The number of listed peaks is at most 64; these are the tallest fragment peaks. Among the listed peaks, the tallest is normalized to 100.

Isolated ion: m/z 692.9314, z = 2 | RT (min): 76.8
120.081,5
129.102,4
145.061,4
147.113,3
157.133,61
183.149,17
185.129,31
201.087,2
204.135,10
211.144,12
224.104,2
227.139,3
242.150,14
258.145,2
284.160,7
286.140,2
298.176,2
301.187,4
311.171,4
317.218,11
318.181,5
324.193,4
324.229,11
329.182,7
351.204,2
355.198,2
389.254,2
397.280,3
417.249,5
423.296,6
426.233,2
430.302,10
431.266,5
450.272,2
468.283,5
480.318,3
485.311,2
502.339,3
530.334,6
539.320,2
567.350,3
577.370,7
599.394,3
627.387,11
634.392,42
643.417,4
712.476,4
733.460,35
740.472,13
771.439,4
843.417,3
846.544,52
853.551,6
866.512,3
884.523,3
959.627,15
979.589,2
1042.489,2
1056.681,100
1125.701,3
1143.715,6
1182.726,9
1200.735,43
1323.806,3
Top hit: AIGSPILVGFLLGK
Confidence: firm
Mods: none; Chemical formula: C67H113N15O16; Calculated monoisotopic mass: 1383.8490 Da; Error: -0.5 ppm; Intensity explained: 85%; Bonds covered: 12 of 13; Observed mass: 1383.848 Da
Annotated peaks:
120.081,5 imm. F
129.102,4 y1-H2O
145.061,4 internal-GS
147.113,3 y1
157.133,61 a2
183.149,17 internal-PI-CO
185.129,31 b2
201.087,2 ?
204.135,10 y2
211.144,12 internal-PI
224.104,2 ?
227.139,3 ?
242.150,14 b3
258.145,2 internal-IGS
284.160,7 ?
286.140,2 ?
298.176,2 internal-SPI
301.187,4 a4
311.171,4 b4-H2O
317.218,11 y3
318.181,5 internal-GFL
324.193,4 ?
324.229,11 internal-PIL
329.182,7 b4
351.204,2 ?
355.198,2 internal-IGSP
389.254,2 ?
397.280,3 ?
417.249,5 internal-LVGF
423.296,6 internal-PILV
426.233,2 b5
430.302,10 y4
431.266,5 internal-GFLL
450.272,2 ?
468.283,5 ?
480.318,3 y9^2
485.311,2 ?
502.339,3 ?
530.334,6 ?
539.320,2 b6
567.350,3 ?
577.370,7 y5
599.394,3 ?
627.387,11 internal-PILVGF
634.392,42 y6
643.417,4 ?
712.476,4 ?
733.460,35 y7
740.472,13 ?
771.439,4 ?
843.417,3 ?
846.544,52 y8
853.551,6 ?
866.512,3 ?
884.523,3 ?
959.627,15 y9
979.589,2 ?
1042.489,2 ?
1056.681,100 y10
1125.701,3 y11-H2O
1143.715,6 y11
1182.726,9 y12-H2O
1200.735,43 y12
1323.806,3 ?

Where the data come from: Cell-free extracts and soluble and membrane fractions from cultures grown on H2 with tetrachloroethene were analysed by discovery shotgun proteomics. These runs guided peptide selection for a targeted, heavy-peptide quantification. Proteolysis: trypsin. These spectra were measured on Orbitrap Exploris 480.